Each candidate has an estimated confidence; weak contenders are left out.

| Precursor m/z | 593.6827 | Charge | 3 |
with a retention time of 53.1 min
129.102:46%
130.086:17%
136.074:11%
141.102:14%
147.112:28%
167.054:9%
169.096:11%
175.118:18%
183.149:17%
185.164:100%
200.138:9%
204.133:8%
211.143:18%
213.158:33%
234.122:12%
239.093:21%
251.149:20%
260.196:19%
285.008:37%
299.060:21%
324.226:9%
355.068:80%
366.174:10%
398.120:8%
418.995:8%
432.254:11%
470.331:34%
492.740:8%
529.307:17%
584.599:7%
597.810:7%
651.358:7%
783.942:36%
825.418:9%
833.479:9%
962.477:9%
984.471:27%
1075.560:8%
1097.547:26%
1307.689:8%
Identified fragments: 129.102: y1-H2O | 130.086: y1-NH3 | 147.112: y1 | 185.164: a2 | 213.158: b2 | 260.196: y2 | 324.226: internal LPL | 470.331: y4 | 783.942: y15++ | 833.479: y16++
Assignment: IVATGRPTSPSELPLLK [fairly high, 90%]
PTMs: none | Molecular formula: C80H139N21O24 | Calculated monoisotopic mass: 1778.0302 Da | Error: -2.2 ppm | Species: Nitrospira moscoviensis | Observed mass: 1778.026 Da | Order not shown by the fragments: A3-L13, P14-L15

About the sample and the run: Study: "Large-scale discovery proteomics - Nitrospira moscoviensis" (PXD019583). Species sampled: Nitrospira moscoviensis. Experimental condition: run type: fraction series; strain: M-1; genome: NZ_CP011801.1; material: cells; medium: NOB mineral salts medium with nitrite; setting: membrane bioreactor, steady state; extract: soluble protein fraction, high pH reversed-phase fractionated; fraction: high pH fraction 6. enzyme=trypsin. Spectrometer: Q Exactive.